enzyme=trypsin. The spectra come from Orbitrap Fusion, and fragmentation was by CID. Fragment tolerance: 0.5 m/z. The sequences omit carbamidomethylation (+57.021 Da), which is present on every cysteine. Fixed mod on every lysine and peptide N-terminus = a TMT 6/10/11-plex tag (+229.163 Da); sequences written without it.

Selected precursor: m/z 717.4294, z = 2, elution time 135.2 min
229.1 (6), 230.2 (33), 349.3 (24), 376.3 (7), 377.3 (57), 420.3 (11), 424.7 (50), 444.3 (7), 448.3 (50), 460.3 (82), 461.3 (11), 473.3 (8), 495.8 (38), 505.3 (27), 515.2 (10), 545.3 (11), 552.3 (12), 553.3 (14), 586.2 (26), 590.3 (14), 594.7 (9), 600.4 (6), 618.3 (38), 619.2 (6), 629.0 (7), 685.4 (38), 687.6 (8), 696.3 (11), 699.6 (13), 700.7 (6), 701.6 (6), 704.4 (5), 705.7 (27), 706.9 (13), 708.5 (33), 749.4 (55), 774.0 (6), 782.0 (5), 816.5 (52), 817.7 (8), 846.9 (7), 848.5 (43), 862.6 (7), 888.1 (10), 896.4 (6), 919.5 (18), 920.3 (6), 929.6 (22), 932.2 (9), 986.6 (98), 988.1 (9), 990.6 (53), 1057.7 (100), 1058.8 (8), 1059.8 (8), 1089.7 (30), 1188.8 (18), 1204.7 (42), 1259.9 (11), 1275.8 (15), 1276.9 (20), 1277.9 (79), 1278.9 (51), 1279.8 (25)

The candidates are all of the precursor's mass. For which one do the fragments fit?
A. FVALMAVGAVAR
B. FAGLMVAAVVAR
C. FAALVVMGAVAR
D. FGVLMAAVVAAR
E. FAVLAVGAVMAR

Answer: B (FAGLMVAAVVAR).

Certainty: 99%
Interpreted peaks: 229.1 = y2-NH3 | 349.3 = a1 | 377.3 = b1 | 420.3 = a2 | 444.3 = y4 | 448.3 = b2 | 505.3 = b3 | 515.2 = y5 | 600.4 = b4-H2O | 618.3 = b4 | 619.2 = b4 M+1 | 685.4 = y7 | 708.5 = prec-H2O^2 | 749.4 = b5 | 816.5 = y8 | 848.5 = b6 | 919.5 = b7 | 920.3 = b7 M+1 | 929.6 = y9 | 986.6 = y10 | 990.6 = b8 | 1057.7 = y11 | 1058.8 = y11 M+1 | 1089.7 = b9 | 1188.8 = b10 | 1259.9 = b11